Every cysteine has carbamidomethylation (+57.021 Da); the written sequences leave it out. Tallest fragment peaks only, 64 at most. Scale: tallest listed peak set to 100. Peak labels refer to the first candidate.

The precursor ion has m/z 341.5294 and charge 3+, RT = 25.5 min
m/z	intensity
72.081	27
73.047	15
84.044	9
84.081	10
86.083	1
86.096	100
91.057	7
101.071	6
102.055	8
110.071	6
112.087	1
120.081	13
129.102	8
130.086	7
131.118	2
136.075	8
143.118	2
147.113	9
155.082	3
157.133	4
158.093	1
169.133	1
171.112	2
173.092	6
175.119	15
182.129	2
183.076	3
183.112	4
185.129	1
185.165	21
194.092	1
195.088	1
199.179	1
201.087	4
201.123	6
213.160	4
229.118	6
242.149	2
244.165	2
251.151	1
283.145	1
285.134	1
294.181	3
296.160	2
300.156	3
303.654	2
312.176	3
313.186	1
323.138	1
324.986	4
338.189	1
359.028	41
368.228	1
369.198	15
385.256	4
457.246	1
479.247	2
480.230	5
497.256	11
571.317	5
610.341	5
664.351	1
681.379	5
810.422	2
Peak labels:
72.081 → V immonium
84.044 → E-H2O immonium
86.096 → L/I immonium
101.071 → Q immonium
102.055 → E immonium
110.071 → H immonium
112.087 → R-NH3 immonium
157.133 → int AL-CO
158.093 → y1-NH3
173.092 → int EA-CO
175.119 → y1
183.076 → int EA-H2O
185.129 → int AL
185.165 → a2
195.088 → int GH
201.087 → int EA
201.123 → int VE-CO
213.160 → b2
229.118 → int VE
242.149 → int LQ
300.156 → int VEA
312.176 → y2
313.186 → int ALQ
369.198 → y3
479.247 → y4-H2O
480.230 → y4-NH3
497.256 → y4
610.341 → y5
664.351 → y6-NH3
681.379 → y6
810.422 → y7
Candidate: LVEALQGHR
Match confidence: 0.99
Close rivals: n/a
Modifications: none
Monoisotopic mass: 1021.5669 Da
Intensity explained: 63%
Protein: E3 ubiquitin-protein ligase HERC2 (HERC2, O95714)
Protein positions: 4136-4144
Neutral mass: 1021.566 Da

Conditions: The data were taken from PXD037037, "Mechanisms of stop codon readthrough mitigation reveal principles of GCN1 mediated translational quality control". The study's record names Caenorhabditis elegans and Homo sapiens. Worm lysates were used for GFP-Trap or UV-crosslinked biotinylated-probe mRNA pull-down. Bound proteins were digested on-bead with the iST kit (trypsin) and measured label-free on a Q Exactive HF. The protease used was trypsin. Acquired on Q Exactive HF with HCD.